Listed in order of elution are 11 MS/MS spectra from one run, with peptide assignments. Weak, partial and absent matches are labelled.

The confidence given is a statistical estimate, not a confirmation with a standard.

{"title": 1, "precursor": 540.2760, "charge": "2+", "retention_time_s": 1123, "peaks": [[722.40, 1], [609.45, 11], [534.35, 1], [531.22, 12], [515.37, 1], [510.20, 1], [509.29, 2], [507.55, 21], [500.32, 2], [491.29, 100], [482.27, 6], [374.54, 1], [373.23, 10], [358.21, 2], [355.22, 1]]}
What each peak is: 373.23 = y3 | 358.21 = b1 | 609.45 = b4-98 | 491.29 = p-98^2 | 531.22 = p-18^2
Interpretation: [TMT6plex]-QPAT[Phospho]PTR
ID confidence: low
Observed mass: 1078.537 Da

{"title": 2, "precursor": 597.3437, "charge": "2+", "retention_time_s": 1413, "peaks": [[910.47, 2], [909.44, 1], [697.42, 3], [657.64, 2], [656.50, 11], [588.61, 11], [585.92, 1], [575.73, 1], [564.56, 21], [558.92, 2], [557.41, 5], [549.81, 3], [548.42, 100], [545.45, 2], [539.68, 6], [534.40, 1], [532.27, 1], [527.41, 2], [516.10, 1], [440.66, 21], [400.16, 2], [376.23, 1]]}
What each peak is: no assignments
Interpretation: none found
Observed mass: 1192.673 Da

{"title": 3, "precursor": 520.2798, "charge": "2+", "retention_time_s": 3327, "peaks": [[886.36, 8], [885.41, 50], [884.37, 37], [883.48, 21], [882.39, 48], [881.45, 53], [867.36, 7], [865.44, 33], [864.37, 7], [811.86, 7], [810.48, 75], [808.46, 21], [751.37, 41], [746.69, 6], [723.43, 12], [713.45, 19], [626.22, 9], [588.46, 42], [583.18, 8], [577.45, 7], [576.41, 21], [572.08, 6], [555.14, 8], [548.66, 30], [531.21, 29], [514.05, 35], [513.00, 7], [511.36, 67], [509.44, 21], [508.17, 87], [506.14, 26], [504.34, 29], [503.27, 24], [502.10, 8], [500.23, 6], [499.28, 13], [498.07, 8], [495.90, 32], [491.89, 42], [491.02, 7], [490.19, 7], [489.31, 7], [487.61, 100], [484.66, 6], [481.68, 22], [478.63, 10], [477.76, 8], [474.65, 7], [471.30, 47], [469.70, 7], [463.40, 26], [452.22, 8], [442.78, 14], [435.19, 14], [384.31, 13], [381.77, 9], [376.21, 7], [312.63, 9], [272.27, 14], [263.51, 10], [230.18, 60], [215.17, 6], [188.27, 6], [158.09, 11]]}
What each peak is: no assignments
Interpretation: unassigned
Observed mass: 1038.545 Da

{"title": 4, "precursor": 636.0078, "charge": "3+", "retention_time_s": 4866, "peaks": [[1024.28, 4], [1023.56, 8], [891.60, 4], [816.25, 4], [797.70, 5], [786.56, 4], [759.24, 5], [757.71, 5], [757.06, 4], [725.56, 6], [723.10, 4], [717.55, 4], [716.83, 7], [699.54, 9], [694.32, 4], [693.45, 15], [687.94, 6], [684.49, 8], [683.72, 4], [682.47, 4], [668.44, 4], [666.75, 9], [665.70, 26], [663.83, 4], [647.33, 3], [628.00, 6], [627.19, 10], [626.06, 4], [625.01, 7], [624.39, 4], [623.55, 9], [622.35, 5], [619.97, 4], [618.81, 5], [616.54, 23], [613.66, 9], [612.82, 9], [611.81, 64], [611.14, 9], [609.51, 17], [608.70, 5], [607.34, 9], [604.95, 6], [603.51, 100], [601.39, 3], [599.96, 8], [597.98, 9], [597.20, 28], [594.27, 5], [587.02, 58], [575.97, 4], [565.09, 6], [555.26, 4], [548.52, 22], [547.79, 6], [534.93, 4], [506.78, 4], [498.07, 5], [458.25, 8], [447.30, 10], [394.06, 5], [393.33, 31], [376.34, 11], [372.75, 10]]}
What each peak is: no assignments
Interpretation: unidentified
Observed mass: 1905.002 Da

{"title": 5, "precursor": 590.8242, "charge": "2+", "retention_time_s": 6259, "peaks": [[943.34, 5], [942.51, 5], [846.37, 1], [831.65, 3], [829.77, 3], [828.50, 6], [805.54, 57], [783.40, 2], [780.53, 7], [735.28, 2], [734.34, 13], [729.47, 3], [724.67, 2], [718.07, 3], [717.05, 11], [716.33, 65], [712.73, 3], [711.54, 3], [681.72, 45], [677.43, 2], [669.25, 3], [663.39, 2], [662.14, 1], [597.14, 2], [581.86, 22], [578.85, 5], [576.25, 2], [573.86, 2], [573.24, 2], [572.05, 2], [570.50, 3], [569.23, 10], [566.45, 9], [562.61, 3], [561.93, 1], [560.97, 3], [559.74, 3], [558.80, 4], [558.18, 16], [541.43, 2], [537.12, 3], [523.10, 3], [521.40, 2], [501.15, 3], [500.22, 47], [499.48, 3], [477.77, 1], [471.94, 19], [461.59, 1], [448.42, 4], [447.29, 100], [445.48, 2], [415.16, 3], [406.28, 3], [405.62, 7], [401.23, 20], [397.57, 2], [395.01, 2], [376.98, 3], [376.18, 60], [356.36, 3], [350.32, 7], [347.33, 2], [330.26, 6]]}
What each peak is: 376.18 = y1 | 447.29 = y2 | 681.72 = y4 | 780.53 = y5 | 330.26 = b3 | 401.23 = b4 | 500.22 = b5 | 734.34 = b7 | 805.54 = b8 | 569.23 = b6-18 | 716.33 = b7-18 | 581.86 = p-18^2 | 376.98 = y1+i | 448.42 = y2+i | 501.15 = b5+i | 735.28 = b7+i
Interpretation: [Acetyl]-TDAAVSFAK[TMT6plex]
ID confidence: fairly high
Mods: acetylation on the N-terminus and a TMT 6/10/11-plex tag on K9
Formula: C50[13C]4H86N11[15N]O17
Precursor mass error: +0.0 ppm
Bond coverage: 5 of 8
From protein: ADP/ATP translocase 2 (Slc25a5, P51881)
Observed mass: 1179.634 Da

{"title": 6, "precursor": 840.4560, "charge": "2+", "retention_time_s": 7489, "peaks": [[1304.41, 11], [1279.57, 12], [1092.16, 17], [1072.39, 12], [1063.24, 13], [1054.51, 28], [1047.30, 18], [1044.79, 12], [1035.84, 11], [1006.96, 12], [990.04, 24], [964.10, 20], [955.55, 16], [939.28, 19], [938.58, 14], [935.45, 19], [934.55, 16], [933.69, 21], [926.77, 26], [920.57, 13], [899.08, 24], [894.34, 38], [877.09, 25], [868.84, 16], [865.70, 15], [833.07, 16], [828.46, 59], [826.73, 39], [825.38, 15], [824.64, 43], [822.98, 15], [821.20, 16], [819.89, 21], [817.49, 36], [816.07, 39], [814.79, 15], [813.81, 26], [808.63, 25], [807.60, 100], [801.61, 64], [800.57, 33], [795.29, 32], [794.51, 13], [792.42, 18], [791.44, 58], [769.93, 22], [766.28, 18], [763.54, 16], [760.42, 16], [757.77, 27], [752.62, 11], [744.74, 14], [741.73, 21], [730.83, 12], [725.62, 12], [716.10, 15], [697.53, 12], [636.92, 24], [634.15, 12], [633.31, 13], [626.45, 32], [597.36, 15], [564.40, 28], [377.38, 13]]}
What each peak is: 626.45 = y3 | 377.38 = b1 | 1054.51 = b7
Interpretation: [TMT6plex]-FYSVNVDYSK[TMT6plex]
ID confidence: low
Observed mass: 1678.897 Da

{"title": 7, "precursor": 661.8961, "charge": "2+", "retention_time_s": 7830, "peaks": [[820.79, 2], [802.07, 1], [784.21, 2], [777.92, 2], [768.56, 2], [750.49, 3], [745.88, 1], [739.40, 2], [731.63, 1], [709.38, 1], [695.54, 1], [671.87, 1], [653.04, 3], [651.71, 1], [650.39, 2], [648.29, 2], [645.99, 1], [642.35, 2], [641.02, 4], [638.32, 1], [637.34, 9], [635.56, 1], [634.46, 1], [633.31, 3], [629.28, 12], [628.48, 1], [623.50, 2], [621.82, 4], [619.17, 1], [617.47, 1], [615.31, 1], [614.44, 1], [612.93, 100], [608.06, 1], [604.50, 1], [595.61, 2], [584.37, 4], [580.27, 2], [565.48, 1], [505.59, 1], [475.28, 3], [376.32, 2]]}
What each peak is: 376.32 = y1 | 475.28 = y2 | 642.35 = y3 | 584.37 = b3 | 750.49 = b5-98 | 612.93 = p-98^2 | 653.04 = p-18^2
Interpretation: [TMT6plex]-LQIPS[Phospho]VK[TMT6plex]
ID confidence: very low
Observed mass: 1321.778 Da

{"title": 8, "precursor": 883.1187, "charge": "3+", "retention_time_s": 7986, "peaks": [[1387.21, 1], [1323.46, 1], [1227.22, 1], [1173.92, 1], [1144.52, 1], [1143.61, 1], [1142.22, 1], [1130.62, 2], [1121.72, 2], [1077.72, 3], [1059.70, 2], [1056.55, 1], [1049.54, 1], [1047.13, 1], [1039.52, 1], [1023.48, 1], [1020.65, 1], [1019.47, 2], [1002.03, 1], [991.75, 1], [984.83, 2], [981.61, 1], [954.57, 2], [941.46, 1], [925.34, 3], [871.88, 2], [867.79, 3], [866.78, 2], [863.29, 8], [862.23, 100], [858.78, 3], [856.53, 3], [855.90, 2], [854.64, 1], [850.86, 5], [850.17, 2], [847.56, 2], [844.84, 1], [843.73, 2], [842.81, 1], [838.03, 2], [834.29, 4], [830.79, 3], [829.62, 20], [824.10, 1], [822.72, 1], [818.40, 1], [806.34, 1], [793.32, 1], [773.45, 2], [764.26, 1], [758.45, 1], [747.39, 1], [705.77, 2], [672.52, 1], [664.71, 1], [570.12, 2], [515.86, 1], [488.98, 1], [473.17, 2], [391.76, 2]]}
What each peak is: 1019.47 = b7 | 834.29 = y16-98^2 | 1020.65 = b7+i
Interpretation: [TMT6plex]-PLVTNQHRRTASAGT[Phospho]VSDAEAR with an M+1 precursor
ID confidence: very low
Other candidates: [TMT6plex]-AFVDLRIPPSLSM[Oxidation]LDVYET[Phospho]R [very low]
Observed mass: 2646.334 Da (M+1 peak)

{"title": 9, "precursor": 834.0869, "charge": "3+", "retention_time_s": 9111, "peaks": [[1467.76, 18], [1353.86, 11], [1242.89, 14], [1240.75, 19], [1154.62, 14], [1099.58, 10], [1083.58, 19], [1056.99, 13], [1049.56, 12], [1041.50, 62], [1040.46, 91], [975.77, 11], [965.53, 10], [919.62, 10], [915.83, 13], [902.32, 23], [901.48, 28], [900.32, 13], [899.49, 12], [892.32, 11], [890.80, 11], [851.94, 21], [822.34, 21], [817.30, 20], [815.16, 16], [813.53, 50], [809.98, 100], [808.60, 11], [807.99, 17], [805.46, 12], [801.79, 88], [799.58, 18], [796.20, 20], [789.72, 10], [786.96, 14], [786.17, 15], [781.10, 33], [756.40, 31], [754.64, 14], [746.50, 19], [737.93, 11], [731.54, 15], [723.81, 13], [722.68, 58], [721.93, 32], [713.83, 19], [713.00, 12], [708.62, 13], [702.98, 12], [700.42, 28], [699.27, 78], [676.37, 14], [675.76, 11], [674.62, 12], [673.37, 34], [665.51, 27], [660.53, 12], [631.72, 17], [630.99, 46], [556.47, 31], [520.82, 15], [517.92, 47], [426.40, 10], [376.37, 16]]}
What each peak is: 699.27 = y6 | 1040.46 = y9 | 520.82 = y9^2 | 1240.75 = y11 | 376.37 = b4^2 | 822.34 = b5 | 919.62 = b6 | 517.92 = b7^2 | 630.99 = b9^2 | 665.51 = b10-18^2 | 721.93 = b11-18^2 | 1154.62 = b19-18^2 | 801.79 = p-98^3 | 700.42 = y6+i | 1041.50 = y9+i
Interpretation: [TMT6plex]-RTS[Phospho]PAPDILSLPEDPC[Carbamidomethyl]LGPR
ID confidence: medium
Other candidates: [TMT6plex]-RT[Phospho]SPAPDILSLPEDPC[Carbamidomethyl]LGPR [very low]
From protein: Capping protein, Arp2/3 and myosin-I linker protein 2 (Carmil2, Q3V3V9)
Observed mass: 2499.239 Da

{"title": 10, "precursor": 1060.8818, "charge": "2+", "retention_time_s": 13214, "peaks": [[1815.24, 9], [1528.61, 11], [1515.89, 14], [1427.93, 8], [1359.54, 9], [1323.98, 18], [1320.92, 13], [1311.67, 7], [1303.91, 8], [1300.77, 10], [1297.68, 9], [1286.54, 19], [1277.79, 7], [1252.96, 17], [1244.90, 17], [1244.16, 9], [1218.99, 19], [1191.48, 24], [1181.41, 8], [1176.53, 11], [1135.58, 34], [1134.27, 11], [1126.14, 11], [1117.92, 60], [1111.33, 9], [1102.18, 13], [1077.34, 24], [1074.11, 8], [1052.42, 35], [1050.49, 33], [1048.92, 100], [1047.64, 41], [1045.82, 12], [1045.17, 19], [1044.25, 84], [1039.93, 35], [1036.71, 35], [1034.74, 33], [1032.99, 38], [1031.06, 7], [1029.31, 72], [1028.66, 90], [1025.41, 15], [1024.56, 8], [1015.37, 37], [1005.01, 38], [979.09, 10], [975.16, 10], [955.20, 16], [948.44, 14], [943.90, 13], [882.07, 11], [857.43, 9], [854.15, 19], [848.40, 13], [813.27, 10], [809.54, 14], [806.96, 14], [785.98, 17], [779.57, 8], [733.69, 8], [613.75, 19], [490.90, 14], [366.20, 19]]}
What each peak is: no assignments
Interpretation: no confident match
Observed mass: 2119.749 Da

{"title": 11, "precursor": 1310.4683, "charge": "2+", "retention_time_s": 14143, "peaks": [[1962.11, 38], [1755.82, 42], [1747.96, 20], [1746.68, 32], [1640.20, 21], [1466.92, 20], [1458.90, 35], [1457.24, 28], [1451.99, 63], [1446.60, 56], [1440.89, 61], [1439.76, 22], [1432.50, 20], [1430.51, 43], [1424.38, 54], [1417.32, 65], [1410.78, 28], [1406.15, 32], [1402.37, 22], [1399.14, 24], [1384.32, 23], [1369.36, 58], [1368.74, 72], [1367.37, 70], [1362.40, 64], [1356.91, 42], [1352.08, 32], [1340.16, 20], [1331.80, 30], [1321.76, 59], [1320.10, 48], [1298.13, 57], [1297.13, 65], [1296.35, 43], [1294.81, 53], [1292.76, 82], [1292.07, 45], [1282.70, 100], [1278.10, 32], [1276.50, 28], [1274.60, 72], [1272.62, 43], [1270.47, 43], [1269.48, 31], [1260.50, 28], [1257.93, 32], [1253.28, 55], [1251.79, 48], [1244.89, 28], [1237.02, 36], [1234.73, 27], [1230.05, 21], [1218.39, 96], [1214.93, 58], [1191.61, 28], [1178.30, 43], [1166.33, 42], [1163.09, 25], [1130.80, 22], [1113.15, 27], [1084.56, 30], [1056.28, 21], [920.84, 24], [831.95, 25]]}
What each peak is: no assignments
Interpretation: unidentified
Observed mass: 2618.922 Da

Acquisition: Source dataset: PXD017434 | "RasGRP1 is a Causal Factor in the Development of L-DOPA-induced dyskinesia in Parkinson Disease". The sample under study is from Mus musculus. Sample details: material: striatum; treatment: L-DOPA; extract: phosphopeptide enrichment (Fe-NTA). Enzyme used for proteolysis: trypsin. The fragmentation method was CID, and the measurements were made on Orbitrap Fusion. Low-resolution MS/MS; allow 0.5 m/z on fragment masses.